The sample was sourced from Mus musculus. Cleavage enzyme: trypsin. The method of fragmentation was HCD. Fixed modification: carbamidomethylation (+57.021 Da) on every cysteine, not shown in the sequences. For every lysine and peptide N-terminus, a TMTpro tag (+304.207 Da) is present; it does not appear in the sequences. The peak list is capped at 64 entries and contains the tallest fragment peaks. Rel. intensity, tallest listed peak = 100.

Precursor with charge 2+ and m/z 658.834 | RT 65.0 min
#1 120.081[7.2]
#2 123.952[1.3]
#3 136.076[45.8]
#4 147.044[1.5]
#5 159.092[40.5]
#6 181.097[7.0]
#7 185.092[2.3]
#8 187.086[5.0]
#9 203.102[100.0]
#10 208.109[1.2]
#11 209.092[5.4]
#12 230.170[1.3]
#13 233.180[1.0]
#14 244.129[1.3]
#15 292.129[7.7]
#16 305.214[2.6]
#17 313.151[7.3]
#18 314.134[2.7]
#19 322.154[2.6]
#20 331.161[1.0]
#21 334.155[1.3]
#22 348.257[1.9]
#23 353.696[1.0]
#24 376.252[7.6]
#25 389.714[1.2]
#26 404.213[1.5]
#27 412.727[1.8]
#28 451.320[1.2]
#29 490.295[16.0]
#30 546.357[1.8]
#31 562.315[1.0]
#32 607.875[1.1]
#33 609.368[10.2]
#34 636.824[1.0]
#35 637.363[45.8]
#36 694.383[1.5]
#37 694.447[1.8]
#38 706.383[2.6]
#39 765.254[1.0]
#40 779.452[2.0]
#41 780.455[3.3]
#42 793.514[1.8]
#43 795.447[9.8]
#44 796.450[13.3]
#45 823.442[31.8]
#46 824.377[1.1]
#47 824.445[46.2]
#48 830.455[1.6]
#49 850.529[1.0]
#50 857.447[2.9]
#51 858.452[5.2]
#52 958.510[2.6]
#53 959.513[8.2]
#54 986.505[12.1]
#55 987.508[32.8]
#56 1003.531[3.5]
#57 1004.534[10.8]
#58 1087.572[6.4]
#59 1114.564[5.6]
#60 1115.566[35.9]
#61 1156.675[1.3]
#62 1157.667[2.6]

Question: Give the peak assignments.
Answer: imm. F (120.081); imm. Y (136.076); imm. W (159.092); y2-H2O (185.092); y2 (203.102); internal YQ (292.129); intact tag (305.214); y3-H2O (313.151); y3-NH3 (314.134); y3 (331.161); internal FW (334.155); a1 (348.257); b1 (376.252); b2 (490.295); a3 (609.368); b3 (637.363); a4 (795.447); b4 (823.442); a5 (958.510); b5 (986.505); b6 (1114.564)

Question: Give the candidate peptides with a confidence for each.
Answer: ANFWYQPS
Confidence in the match: very strong, 99%

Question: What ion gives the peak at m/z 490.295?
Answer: At m/z 490.295 the ion is b2, which denotes the first 2 residues (AN), charge 1+.